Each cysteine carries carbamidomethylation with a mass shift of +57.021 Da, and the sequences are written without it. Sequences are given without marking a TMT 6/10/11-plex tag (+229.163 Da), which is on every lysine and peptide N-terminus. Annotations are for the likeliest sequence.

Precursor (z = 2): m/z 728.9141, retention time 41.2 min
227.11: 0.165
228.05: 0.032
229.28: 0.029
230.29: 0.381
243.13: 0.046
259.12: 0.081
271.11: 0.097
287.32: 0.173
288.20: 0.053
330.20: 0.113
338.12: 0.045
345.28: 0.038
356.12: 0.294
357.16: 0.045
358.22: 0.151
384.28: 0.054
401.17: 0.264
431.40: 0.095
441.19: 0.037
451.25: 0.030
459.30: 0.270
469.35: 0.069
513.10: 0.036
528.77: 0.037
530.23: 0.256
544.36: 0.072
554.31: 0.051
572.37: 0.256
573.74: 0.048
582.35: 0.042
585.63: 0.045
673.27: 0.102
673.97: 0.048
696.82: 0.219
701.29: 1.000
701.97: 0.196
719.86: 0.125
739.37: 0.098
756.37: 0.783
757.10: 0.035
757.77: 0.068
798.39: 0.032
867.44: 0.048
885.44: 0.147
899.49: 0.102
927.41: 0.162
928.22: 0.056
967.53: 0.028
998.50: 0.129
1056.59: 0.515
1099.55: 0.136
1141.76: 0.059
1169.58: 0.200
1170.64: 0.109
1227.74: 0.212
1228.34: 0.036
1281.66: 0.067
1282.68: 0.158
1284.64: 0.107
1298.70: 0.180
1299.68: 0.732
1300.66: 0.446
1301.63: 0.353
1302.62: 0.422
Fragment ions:
401.17 y3
530.23 y4
756.37 y6
885.44 y7
998.50 y8
1099.55 y9
287.32 b1
358.22 b2
459.30 b3
572.37 b4
701.29 b5
798.39 b6
927.41 b7
1056.59 b8
1169.58 b9
1282.68 b10
271.11 y2-NH3
384.28 y3-NH3
739.37 y6-NH3
867.44 y7-H2O
441.19 b3-H2O
554.31 b4-H2O
259.12 a1
330.20 a2
431.40 a3
544.36 a4
899.49 a7
719.86 precursor-H2O++
928.22 b7 isotope
Assignment: GATLEPEELLR (0.99)
Molecular formula: C61[13C]4H110N15[15N]O21; Monoisotopic mass: 1455.8136 Da; Share of listed intensity explained: 54%; Bond coverage: 10 of 10; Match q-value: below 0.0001; Protein: Tapasin-related protein (Tapbpl, Q8VD31); Taxon: Mus musculus; Measured neutral mass: 1455.814 Da; Order not fixed by the main ion series: none

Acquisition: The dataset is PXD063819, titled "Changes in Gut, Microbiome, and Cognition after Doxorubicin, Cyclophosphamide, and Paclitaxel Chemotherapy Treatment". In terms of species, the sample is from Mus musculus. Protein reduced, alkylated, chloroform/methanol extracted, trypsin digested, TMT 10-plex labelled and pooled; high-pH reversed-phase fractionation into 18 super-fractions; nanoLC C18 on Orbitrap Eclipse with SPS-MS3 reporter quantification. The protease used was trypsin. Measurements were performed with Orbitrap Eclipse as the instrument. Fragment tolerance: 0.5 m/z.